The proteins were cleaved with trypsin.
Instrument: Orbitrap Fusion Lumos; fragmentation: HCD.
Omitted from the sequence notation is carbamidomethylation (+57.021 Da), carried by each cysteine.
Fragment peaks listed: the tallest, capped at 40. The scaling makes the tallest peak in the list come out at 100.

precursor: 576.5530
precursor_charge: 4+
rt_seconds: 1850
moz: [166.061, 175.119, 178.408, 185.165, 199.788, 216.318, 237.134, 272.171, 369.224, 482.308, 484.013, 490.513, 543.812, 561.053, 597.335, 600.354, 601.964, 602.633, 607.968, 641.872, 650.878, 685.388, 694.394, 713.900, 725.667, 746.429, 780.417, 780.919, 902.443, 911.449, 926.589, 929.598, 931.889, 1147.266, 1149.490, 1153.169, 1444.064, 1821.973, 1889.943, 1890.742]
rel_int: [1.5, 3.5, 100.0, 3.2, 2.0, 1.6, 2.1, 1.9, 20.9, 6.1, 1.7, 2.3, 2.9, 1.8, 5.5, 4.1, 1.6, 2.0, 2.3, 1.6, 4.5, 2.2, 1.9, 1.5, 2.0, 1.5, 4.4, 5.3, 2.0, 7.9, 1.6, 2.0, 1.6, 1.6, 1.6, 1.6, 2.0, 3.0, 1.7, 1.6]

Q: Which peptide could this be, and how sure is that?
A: VHAQRPNLIGLTSGDM[+15.9949]DLPPR - 0.99

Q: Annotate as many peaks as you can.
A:
- y1, 175.119
- y2, 272.171
- y3, 369.224
- y4, 482.308
- y5, 597.335
- b2, 237.134
- b10++, 543.812
- b11++, 600.354
- b12++, 650.878
- b13++, 694.394
- b15++, 780.417
- b17++, 911.449
- b17+++, 607.968
- b12-H2O++, 641.872
- b13-H2O++, 685.388
- b14-H2O++, 713.900
- b17-H2O++, 902.443
- b15++ M+1, 780.919

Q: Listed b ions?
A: b2, b10, b11, b12, b13, b15 and b17.

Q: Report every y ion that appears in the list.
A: y1, y2, y3, y4 and y5.

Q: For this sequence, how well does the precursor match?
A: With a calculated m/z of 576.5536, the error comes to -1.0 ppm.

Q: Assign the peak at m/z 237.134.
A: The signal at m/z 237.134 is annotated b2: the first 2 residues (VH), charge 1+.